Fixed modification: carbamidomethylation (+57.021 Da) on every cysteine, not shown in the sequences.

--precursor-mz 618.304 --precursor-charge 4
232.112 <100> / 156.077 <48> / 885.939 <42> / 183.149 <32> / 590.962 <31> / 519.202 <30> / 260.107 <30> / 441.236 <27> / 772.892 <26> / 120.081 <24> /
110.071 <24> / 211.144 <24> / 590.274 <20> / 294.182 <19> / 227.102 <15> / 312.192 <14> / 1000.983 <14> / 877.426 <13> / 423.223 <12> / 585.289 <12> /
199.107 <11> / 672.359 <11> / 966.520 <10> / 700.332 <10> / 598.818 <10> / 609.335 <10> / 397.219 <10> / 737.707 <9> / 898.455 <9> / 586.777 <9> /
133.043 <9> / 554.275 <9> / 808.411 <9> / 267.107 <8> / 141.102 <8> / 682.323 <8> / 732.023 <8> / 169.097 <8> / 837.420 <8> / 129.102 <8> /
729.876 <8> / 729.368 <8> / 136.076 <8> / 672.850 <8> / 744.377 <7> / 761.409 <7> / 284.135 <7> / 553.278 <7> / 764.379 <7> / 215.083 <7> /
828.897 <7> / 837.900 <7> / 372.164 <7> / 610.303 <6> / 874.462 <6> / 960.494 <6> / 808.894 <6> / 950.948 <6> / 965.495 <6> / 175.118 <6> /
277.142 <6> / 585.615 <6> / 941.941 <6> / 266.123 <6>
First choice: CVPLTEPESNFNALHNHLLQH
Probability correct: 99%
Chemical formula: C108H164N32O33S
Monoisotopic mass: 2469.1859 Da
Cleavages seen: 13 of 20
Neutral mass: 2469.187 Da
Peptide ends: one end was not made by the enzyme
Order not fixed by the main ion series: C1-V2, P3-L4, T5-E6, N12-L14, N16-L18
Peak identities:
110.071  H immonium
120.081  F immonium
133.043  a1
156.077  y1
183.149  PL-CO internal
199.107  EP-CO internal
211.144  PL internal
227.102  EP internal
232.112  a2
260.107  b2
266.123  y2-H2O
267.107  y2-NH3
284.135  y2
294.182  PLT-H2O internal
312.192  PLT internal
397.219  y3
441.236  PLTE internal
553.278  b5-H2O
590.962  y15³⁺
598.818  y10²⁺
672.359  y11²⁺
682.323  b6-H2O
700.332  b6
729.368  y12²⁺
729.876  y12²⁺ M+1
737.707  y19³⁺
744.377  y6-NH3
761.409  y6
764.379  y13-NH3²⁺
772.892  y13²⁺
828.897  y14-NH3²⁺
837.420  y14²⁺
877.426  y15-NH3²⁺
885.939  y15²⁺
898.455  y7
941.941  y16-NH3²⁺
1000.983  y17²⁺

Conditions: The sample comes from Scophthalmus maximus. The protease here was trypsin. Data were collected with HCD fragmentation on Q Exactive HF.